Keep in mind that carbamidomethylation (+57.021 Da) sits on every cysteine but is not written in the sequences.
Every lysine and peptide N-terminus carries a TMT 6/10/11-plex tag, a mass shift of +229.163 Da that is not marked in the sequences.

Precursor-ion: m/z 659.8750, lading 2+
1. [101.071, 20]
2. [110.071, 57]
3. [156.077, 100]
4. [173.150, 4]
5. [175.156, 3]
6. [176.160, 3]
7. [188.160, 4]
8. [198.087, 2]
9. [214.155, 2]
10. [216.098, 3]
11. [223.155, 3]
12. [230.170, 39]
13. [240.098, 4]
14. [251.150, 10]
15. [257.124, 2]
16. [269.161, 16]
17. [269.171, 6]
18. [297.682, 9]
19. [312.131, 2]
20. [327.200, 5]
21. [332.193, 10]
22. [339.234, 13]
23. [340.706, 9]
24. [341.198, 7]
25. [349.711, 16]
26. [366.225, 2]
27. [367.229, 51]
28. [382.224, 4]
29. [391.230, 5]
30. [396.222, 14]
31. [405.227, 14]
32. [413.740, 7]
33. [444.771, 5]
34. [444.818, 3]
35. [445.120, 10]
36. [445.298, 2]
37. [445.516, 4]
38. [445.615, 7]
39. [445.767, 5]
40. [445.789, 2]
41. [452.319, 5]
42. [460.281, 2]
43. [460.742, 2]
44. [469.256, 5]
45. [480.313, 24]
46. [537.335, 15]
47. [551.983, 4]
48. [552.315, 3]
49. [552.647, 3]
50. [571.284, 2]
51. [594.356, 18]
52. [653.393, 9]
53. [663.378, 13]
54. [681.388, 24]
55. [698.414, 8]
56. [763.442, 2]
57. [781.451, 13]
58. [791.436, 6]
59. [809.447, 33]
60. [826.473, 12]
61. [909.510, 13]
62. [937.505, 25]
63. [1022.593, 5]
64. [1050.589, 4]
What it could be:
#1 HLGGSQQLLH	secure, 99%
PTMs: only the fixed ones | Formula: C55[13C]4H96N17[15N]O16 | Monoisotopic mass: 1317.7356 Da | Error: -0.1 ppm | Intensity explained: 78% | Bond coverage: 9 of 9 | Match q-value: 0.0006 | Protein match: Semenogelin-1 (SEMG1, P04279) | Protein positions: 99-108 | Stretches of unproven order: none
Assigned peaks: 101.071 is immonium Q, 110.071 is immonium H, 156.077 is y1, 198.087 is internal SQ-H2O, 216.098 is internal SQ, 230.170 is tag ion, 251.150 is y2-H2O, 257.124 is internal QQ, 269.161 is y2, 332.193 is b5-H2O²⁺, 339.234 is a1, 341.198 is b5²⁺, 367.229 is b1, 396.222 is b6-H2O²⁺, 405.227 is b6²⁺, 452.319 is a2, 460.742 is b7-NH3²⁺, 469.256 is b7²⁺, 480.313 is b2, 537.335 is b3, 594.356 is b4, 653.393 is a5, 663.378 is b5-H2O, 681.388 is b5, 781.451 is a6, 791.436 is b6-H2O, 809.447 is b6, 909.510 is a7, 937.505 is b7, 1022.593 is a8, 1050.589 is b8

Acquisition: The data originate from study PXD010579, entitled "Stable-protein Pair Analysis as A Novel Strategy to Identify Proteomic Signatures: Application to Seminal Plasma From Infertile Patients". The origin of the sample is Homo sapiens. Experimental condition: material: seminal plasma. The protease used was trypsin. Spectra from LTQ Orbitrap Velos, fragmentation method HCD.